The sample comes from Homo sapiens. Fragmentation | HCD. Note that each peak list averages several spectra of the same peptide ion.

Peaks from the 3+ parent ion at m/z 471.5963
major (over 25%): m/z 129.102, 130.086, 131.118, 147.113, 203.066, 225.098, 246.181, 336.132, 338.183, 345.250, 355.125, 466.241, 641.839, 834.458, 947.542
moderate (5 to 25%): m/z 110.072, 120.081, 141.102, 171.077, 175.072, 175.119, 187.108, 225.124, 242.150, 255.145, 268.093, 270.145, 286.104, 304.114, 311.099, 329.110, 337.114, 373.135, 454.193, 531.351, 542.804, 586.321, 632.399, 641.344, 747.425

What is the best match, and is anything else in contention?
LQSHISDTSVVVK [0.99]

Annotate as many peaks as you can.
834.46 is y8; 203.07 is SD internal; 225.10 is SH internal; 147.11 is y1; 246.18 is y2; 641.84 is y12-NH3++; 129.10 is y1-H2O; 947.54 is y9; 345.25 is y3; 466.24 is b4; 130.09 is y1-NH3; 338.18 is SHI internal; 187.11 is SV internal; 542.80 is y10++; 641.34 is y12-H2O++; 110.07 is H immonium; 286.10 is SDT-H2O internal; 586.32 is y11++; 304.11 is SDT internal; 632.40 is y6; 531.35 is y5; 747.43 is y7; 242.15 is b2; 175.07 is SD-CO internal; 225.12 is b2-NH3

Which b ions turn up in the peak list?
b2 and b4.

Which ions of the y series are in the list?
y1, y2, y3, y5, y6, y7, y8, y9, y10 and y11.

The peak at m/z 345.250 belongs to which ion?
m/z 345.250 is assigned as y3, that is, the last 3 residues (VVK), charge 1+.